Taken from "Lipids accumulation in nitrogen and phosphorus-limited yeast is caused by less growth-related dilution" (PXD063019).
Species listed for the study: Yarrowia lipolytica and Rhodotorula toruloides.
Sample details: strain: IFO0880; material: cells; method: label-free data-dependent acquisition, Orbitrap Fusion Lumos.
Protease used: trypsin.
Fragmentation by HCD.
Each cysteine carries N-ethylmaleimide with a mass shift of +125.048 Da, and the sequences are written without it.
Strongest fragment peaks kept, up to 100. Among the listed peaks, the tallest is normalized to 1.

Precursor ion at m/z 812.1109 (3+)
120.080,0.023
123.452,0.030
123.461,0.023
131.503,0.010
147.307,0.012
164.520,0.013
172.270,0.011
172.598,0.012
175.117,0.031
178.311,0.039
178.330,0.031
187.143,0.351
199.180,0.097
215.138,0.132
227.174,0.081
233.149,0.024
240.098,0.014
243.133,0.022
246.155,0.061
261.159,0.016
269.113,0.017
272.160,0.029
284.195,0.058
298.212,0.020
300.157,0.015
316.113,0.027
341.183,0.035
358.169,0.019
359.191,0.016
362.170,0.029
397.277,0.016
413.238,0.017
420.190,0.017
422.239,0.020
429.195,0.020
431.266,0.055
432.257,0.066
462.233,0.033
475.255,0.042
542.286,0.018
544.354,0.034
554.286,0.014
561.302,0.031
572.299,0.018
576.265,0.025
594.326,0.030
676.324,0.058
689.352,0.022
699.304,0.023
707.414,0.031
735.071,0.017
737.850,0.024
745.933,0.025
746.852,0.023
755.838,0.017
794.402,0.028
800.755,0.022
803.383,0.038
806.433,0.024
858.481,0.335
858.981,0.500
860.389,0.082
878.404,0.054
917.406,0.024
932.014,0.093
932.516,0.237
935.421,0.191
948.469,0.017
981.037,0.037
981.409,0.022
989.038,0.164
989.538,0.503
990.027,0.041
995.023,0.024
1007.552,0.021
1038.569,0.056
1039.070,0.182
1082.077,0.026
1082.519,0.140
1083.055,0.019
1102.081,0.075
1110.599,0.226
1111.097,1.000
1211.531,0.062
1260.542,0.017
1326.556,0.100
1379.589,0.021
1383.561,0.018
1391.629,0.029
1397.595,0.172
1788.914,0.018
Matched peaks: 175.117 [y1 +R] | 432.257 [y4 +GTV] | 1007.552 [y9] | 858.481 [y15^2] | 932.014 [y16^2 +F] | 989.038 [y17^2 +N] | 1038.569 [y18^2 +V] | 1082.077 [y19^2 +S] | 1110.599 [y20^2 +G] | 215.138 [b2 +TI] | 272.160 [b3 +G] | 359.191 [b4 +S] | 572.299 [b6 +VN] | 989.538 [y9-H2O] | 1102.081 [y20-NH3^2] | 341.183 [b4-H2O] | 554.286 [b6-H2O] | 187.143 [a2] | 806.433 [parent-NH3^3] | 358.169 [internal GSVN] | 120.080 [Imm-F] | 858.981 [y15^2 iso1]
Peptide: TIGSVNFPEVNLRPILHDGTVR
P(correct): 0.90
Also possible: none
Mods: none; Precursor mass error: -0.8 ppm; Stretches of unproven order: T1-I2, P8-R13, P14-D18, G19-V21